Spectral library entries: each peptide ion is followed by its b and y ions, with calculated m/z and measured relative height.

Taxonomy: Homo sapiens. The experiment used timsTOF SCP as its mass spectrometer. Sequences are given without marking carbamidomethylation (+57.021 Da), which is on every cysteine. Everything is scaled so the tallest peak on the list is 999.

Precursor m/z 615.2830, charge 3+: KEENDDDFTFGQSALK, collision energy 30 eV
375.711 999 y7 2+
418.266 560 y4
426.235 828 y8 2+
603.346 469 y6
616.257 372 b5
731.284 779 b6
750.414 396 y7
846.311 323 b7
993.380 347 b8

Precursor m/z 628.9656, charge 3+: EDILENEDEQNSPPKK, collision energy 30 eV
358.161 713 b3
372.261 589 y3
469.313 271 y4
471.245 968 b4
670.388 883 y6
707.826 999 y12 2+
714.330 232 b6
764.368 867 y13 2+
927.489 496 y8

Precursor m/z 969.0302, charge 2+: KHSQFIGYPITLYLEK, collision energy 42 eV
266.161 999 b2
552.303 691 y4
628.320 888 b5
741.404 974 b6
766.435 654 y6
798.426 913 b7
961.489 358 b8
976.571 407 y8
1139.635 481 y9
1309.740 259 y11

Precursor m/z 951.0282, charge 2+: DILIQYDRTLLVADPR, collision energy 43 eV
272.172 999 y2
342.202 306 b3
583.345 336 b5
670.388 423 y6
861.435 556 b7
1344.752 326 b11
1629.885 260 b14

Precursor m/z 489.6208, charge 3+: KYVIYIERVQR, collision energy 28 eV
391.234 599 b3
402.246 633 y3
482.272 446 y7 2+
588.348 573 y9 2+
669.880 999 y10 2+
687.390 753 y5
800.474 613 y6

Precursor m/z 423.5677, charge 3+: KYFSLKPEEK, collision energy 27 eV
276.155 917 y2
315.676 999 y5 2+
384.226 737 b6 2+
405.198 778 y3
439.234 639 b3
489.269 573 y8 2+
497.274 852 b8 2+
502.251 835 y4
630.346 647 y5
639.350 606 b5
767.445 442 b6
830.462 778 y7

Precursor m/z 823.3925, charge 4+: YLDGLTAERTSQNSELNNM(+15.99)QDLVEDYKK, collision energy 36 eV
275.208 540 y2
277.153 646 y4 2+
277.155 458 b2
392.182 658 b3
438.271 370 y3
447.750 999 y7 2+
449.203 523 b4
505.264 576 y8 2+
553.298 928 y4
562.287 376 b5
642.811 76 y10 2+
663.335 288 b6
682.341 864 y5
756.854 688 y12 2+
781.409 546 y6
877.917 494 y14 2+
894.493 188 y7
978.454 623 y16 2+
1009.520 288 y8

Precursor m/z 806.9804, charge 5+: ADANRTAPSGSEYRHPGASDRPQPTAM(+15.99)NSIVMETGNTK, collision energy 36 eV
350.672 758 b7 2+
399.199 368 b8 2+
520.273 247 y5
649.315 373 y6
700.337 436 b7
780.356 339 y7
805.382 132 y15 2+
807.374 999 b15 2+
879.424 477 y8
963.446 350 b19 2+
992.508 276 y9

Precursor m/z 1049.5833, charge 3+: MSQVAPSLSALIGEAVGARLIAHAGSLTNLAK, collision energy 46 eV
347.138 632 b3
446.207 493 b4
517.244 999 b5
1085.566 285 b11
1088.134 544 y22 2+
1223.711 594 y25 2+
1500.819 57 b31 2+

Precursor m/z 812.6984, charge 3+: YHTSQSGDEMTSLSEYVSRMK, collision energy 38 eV
301.130 540 b2
402.177 555 b3
434.254 449 y3
456.734 999 y7 2+
521.286 278 y4
556.792 626 y9 2+
568.719 323 b10 2+
620.355 343 y5
650.832 616 y11 2+
719.301 373 b13 2+
783.418 212 y6
876.348 565 b8
912.461 282 y7
999.493 484 y8
1005.391 298 b9
1017.959 187 y18 2+
1068.483 262 y19 2+
1112.577 484 y9
1324.511 323 b12

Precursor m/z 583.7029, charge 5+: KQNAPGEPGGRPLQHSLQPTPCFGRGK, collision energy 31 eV
360.235 66 y3
411.208 663 y7 2+
411.709 940 b8 2+
417.257 73 y4
442.241 576 b4
510.258 999 y9 2+
564.325 693 y5
596.315 598 b6
630.830 977 y11 2+
715.879 66 b14 2+
724.356 598 y6
725.358 751 b7
742.875 365 y13 2+
784.408 671 b15 2+
821.409 525 y7
822.410 569 b8
884.466 547 b17 2+
922.456 387 y8
948.495 591 b18 2+
1019.509 831 y9